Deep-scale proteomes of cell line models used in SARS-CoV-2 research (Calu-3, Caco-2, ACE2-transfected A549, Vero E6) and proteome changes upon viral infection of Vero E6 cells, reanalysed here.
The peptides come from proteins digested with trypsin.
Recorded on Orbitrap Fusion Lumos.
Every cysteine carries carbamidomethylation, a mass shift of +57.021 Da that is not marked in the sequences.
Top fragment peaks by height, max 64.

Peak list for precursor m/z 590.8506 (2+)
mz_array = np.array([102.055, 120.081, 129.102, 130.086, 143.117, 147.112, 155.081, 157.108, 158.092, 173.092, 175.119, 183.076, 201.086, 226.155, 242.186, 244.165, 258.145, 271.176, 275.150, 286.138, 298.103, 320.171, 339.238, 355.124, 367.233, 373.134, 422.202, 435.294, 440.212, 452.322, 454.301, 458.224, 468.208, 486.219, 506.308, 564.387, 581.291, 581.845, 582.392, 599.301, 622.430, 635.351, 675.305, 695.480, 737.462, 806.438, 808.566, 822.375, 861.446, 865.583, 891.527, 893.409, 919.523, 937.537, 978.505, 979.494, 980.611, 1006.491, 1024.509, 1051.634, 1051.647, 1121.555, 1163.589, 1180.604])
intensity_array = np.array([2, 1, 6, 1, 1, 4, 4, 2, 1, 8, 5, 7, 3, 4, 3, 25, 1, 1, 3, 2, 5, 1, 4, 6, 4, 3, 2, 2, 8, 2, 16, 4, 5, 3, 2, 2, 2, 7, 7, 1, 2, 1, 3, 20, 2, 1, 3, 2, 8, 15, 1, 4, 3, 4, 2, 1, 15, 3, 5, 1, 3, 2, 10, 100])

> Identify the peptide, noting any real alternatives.
EADGILKPLPK
Probability: 99%

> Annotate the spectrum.
y1 147.112
y2 244.165
y4 454.301
y5 582.392
y6 695.480
y7 808.566
y8 865.583
y9 980.611
y10 1051.647
b2 201.086
b4 373.134
b5 486.219
b6 599.301
b9 937.537
y1-H2O 129.102
y1-NH3 130.086
y2-H2O 226.155
y3-H2O 339.238
b2-H2O 183.076
b3-H2O 298.103
b4-H2O 355.124
b5-H2O 468.208
b6-H2O 581.291
b8-H2O 806.438
b9-H2O 919.523
a1 102.055
a2 173.092
a5 458.224
prec-H2O(2+) 581.845
int. LK 242.186
int. DGI 286.138
int. ILKP 452.322

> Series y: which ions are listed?
y1, y2, y4, y5, y6, y7, y8, y9 and y10.

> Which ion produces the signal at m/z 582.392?
You are looking at y5 at m/z 582.392, which corresponds to the last 5 residues (KPLPK), charge 1+.

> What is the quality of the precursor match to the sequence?
m/z calculated: 590.8504. Resulting error: +0.3 ppm.

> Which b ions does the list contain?
b2, b4, b5, b6 and b9.